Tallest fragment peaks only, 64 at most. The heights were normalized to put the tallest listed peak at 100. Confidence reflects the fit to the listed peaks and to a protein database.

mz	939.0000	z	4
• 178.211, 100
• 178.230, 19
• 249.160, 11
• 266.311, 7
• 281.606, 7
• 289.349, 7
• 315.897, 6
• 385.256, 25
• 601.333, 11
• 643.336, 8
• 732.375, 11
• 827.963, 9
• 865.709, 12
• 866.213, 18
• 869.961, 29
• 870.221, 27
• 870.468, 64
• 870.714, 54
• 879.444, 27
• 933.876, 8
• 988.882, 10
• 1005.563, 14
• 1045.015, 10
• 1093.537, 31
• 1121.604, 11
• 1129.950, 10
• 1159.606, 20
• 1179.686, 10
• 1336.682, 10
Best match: YLPPATQVVLISATLPHEILEMTNK[+114.0429]FMTDPIR (prob. 90%)
Formula: C170H274N42O49S2; Calculated monoisotopic mass: 3751.9681 Da; Precursor mass error: +0.7 ppm; Intensity explained: 44%; Bond coverage: 10 of 31; Taxon: Homo sapiens; Observed mass: 3751.971 Da; Residues whose order the peaks leave open: Y1-L2, P3-T6, Q7-V8, V9-L15, H17-M22, T23-K25, T28-D29, P30-R32
Fragment matches:
• 178.211, 100 [?]
• 178.230, 19 [?]
• 249.160, 11 [a_2]
• 266.311, 7 [?]
• 281.606, 7 [?]
• 289.349, 7 [?]
• 315.897, 6 [?]
• 385.256, 25 [y_3]
• 601.333, 11 [y_5]
• 643.336, 8 [b_6]
• 732.375, 11 [y_6]
• 827.963, 9 [?]
• 865.709, 12 [?]
• 866.213, 18 [?]
• 869.961, 29 [y_30 4+]
• 870.221, 27 [?]
• 870.468, 64 [b_8]
• 870.714, 54 [?]
• 879.444, 27 [y_7]
• 933.876, 8 [?]
• 988.882, 10 [?]
• 1005.563, 14 [?]
• 1045.015, 10 [y_16 2+]
• 1093.537, 31 [y_17 2+]
• 1121.604, 11 [?]
• 1129.950, 10 [?]
• 1159.606, 20 [y_30 3+]
• 1179.686, 10 [?]
• 1336.682, 10 [y_10]

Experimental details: The specimen is from Homo sapiens. Experimental condition: strain: HEK293T; material: cells; genotype: mysterin RING finger mutant (H4014N) overexpression; extract: K-ε-GG ubiquitin remnant peptide enrichment. Proteins were digested with trypsin. Fragmentation was carried out by HCD, with Orbitrap Fusion Lumos as the instrument.